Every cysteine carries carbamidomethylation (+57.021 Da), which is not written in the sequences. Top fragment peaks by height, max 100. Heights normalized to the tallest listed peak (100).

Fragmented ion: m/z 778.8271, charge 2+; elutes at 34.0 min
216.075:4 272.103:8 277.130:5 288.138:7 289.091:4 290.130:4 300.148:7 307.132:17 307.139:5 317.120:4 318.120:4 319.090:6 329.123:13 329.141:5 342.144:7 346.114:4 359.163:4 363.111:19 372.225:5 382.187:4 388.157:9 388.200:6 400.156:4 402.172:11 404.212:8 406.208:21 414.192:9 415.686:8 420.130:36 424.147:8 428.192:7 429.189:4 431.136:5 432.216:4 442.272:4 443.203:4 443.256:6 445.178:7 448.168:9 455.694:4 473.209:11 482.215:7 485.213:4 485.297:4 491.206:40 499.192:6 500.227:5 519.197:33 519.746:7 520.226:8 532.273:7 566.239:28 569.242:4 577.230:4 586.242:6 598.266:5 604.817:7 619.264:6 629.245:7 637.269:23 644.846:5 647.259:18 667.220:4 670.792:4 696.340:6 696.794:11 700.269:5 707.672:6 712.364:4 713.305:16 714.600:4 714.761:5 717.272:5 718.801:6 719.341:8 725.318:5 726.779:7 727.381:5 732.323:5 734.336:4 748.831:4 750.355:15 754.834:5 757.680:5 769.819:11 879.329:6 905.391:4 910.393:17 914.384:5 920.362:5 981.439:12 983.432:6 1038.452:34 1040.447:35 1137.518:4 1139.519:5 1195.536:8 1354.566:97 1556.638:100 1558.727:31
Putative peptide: MACGVGACLACVCK
Match confidence: 99%
Competing matches: none close
PTMs: only the fixed ones
Elemental formula: C60H105N19O19S5
Calculated mass: 1555.6438 Da
Explained intensity: 52%
Cleavages seen: 12 of 13
Measured neutral mass: 1555.640 Da
Residues whose order the peaks leave open: C13-K14
Fragment matches: 289.091 [internal ACG], 307.139 [y2], 363.111 [b3], 388.200 [y3-H2O], 406.208 [y3], 420.130 [b4], 455.694 [y7²⁺], 491.206 [y8²⁺], 519.197 [b5], 566.239 [y4], 619.264 [a7], 629.245 [b7-H2O], 637.269 [y5], 647.259 [b7], 713.305 [y13²⁺], 750.355 [y6], 769.819 [parent-H2O²⁺], 910.393 [y7], 920.362 [b9], 981.439 [y8], 1038.452 [y9], 1137.518 [y10], 1354.566 [y12], 1556.638 [parent]

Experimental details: The protease here was trypsin.